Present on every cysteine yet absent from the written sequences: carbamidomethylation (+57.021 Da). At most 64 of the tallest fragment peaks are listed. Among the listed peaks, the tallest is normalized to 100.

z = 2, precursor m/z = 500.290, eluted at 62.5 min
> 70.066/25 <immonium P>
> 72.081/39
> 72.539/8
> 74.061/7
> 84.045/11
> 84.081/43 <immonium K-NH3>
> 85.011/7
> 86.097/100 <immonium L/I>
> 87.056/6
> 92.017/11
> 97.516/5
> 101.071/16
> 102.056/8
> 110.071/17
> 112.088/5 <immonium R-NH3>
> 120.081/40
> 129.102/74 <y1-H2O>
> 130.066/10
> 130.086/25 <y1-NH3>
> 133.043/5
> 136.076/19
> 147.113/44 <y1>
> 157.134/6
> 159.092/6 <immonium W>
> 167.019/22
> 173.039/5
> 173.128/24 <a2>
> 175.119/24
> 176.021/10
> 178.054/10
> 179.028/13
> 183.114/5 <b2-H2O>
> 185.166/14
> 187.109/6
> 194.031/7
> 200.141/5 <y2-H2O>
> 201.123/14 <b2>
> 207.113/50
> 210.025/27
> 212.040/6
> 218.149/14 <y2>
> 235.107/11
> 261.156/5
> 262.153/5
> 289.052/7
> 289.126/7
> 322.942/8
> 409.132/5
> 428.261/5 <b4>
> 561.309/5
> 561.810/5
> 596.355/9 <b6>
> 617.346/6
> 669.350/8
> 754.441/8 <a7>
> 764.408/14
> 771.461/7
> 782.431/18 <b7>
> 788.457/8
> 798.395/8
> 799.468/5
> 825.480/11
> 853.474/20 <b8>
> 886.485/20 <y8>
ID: ISARPAWAK
Chance of being right: 0.99
Other contenders: -
Modified residues: none | Matched intensity: 47% | Bonds covered: 6 of 8 | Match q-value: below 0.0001 | Precursor neutral mass: 998.565 Da | Residues the ladder does not order: A3-R4, P5-A6

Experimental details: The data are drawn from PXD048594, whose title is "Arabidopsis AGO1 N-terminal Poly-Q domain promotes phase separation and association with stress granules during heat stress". In terms of species, the sample is from Arabidopsis thaliana. GFP-AGO1 was immunoprecipitated from Arabidopsis seedlings after 1 h heat stress at 37°C and its interacting proteins were identified by mass spectrometry. Enrichment was measured against Col-0 and GFP-only control IPs. The sample: material: seedlings, GFP immunoprecipitate. The protease used was trypsin. Note that the instrument was Q Exactive Plus.